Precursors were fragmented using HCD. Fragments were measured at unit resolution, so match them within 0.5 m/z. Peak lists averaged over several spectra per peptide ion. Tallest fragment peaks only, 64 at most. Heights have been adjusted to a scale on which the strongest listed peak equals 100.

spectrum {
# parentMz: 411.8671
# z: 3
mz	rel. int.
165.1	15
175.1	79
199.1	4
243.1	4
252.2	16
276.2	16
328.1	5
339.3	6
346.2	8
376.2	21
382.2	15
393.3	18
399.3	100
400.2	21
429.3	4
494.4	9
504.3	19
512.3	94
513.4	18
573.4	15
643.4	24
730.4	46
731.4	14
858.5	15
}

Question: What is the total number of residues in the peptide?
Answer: It has 10 residues.

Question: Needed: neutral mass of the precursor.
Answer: M = (m/z − 1.00728) × 3 = 1232.579 Da.

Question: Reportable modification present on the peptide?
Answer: None to report.

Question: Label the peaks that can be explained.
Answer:
175.1 → y1+ +R
399.3 → y3+ +SH
512.3 → y4+ +L
643.4 → y5+ +M
730.4 → y6+ +S
858.5 → y7+ +Q
376.2 → b3+ +PMF
504.3 → b4+ +Q
382.2 → y3-NH3+
573.4 → b5-H2O+
494.4 → y4-H2O+ or y8-H2O++
400.2 → y3+ 13C
513.4 → y4+ 13C
731.4 → y6+ 13C

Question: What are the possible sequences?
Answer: PMFQSMLSHR
Probability correct: 99%
Competing matches: none found